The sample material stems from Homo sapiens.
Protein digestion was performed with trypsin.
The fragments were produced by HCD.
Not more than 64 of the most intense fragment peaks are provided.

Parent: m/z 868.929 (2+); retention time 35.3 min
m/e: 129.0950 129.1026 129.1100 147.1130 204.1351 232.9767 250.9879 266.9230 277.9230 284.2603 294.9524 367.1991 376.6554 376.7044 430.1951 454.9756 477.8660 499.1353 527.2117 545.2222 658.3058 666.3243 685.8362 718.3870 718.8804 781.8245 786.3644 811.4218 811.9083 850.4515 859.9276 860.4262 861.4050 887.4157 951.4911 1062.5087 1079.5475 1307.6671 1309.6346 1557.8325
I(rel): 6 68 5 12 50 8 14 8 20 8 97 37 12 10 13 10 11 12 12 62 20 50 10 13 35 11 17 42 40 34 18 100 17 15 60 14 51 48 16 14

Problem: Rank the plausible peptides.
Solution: N(deam)GEKDIQTALNNAYGK 0.99

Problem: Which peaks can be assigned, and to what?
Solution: {"147.1130": "y1+", "204.1351": "y2+", "367.1991": "y3+", "666.3243": "y6+", "850.4515": "y8+", "951.4911": "y9+", "1079.5475": "y10+", "1307.6671": "y12+", "718.3870": "y13++", "811.4218": "y15++", "430.1951": "b4+", "545.2222": "b5+", "658.3058": "b6+", "786.3644": "b7+", "887.4157": "b8+", "685.8362": "b13++", "129.1026": "y1-H2O+", "527.2117": "b5-H2O+", "859.9276": "prec-H2O++", "860.4262": "prec-NH3++"}

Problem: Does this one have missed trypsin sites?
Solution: Cleavage was missed after K4, for a total of 1.